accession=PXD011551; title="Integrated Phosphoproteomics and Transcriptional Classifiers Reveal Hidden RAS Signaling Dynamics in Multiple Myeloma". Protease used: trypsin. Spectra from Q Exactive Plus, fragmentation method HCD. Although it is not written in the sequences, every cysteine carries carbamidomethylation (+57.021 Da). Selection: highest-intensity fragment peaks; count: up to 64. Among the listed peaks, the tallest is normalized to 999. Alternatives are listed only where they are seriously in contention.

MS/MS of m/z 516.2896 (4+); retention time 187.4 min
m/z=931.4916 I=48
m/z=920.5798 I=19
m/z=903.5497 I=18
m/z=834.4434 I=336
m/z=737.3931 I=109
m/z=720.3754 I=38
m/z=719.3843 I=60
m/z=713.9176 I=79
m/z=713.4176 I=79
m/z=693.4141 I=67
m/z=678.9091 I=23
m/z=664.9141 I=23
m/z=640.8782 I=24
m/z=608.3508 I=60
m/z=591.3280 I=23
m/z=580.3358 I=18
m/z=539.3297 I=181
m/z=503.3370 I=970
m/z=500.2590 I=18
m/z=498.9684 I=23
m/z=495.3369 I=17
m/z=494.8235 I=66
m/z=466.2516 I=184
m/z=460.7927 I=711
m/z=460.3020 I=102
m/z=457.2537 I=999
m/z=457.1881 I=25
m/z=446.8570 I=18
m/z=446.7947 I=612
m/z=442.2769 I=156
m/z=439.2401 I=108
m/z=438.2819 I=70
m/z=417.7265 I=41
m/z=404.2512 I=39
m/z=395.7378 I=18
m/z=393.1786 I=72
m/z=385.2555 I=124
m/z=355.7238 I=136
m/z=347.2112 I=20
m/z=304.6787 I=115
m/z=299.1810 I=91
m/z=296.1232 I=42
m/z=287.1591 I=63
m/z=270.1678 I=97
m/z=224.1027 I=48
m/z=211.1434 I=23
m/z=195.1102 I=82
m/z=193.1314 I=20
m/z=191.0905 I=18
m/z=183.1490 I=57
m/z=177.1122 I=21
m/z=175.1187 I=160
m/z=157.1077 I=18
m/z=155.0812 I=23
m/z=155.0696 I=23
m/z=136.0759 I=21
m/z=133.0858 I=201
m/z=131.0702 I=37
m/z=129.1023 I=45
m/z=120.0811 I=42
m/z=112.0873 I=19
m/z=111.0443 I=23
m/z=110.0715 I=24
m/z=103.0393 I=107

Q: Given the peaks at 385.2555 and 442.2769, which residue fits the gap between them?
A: They sit 57.0214 apart, and that matches glycine (G) (residue mass 57.0215).

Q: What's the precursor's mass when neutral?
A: 2061.129 Da, obtained as 4 × (m/z − 1.00728).

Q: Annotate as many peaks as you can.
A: 175.1187 y1; 385.2555 y3; 193.1314 y3++; 442.2769 y4; 539.3297 y5; 270.1678 y5++; 299.1810 b6++; 355.7238 b7++; 404.2512 b8++; 920.5798 b9; 460.7927 b9++; 678.9091 b13++; 157.1077 y1-H2O; 608.3508 y6-H3PO4; 304.6787 y6-H3PO4++; 737.3931 y7-H3PO4; 834.4434 y8-H3PO4; 417.7265 y8-H3PO4++; 931.4916 y9-H3PO4; 466.2516 y9-H3PO4++; 580.3358 b6-NH3; 693.4141 b7-NH3; 347.2112 b7-NH3++; 395.7378 b8-NH3++; 903.5497 b9-NH3; 713.4176 b14-H3PO4++; 155.0812 internal-PG; 183.1490 internal-LP-CO; 211.1434 internal-LP; 112.0873 imm(R-NH3); 713.9176 b14-H3PO4++ isotope

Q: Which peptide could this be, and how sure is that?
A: RGGGLRLPLLPPES(+79.97)PGPLR
P(correct): 99%
Could also be: nothing close

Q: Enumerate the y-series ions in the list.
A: y1, y3, y4 and y5.

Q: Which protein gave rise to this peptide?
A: Protein scribble homolog (SCRIB, Q14160), residues 840 to 858.

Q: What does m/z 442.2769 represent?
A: The ion y4 accounts for m/z 442.2769: the last 4 residues (GPLR), charge 1+.

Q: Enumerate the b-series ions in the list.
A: b6, b7, b8, b9 and b13.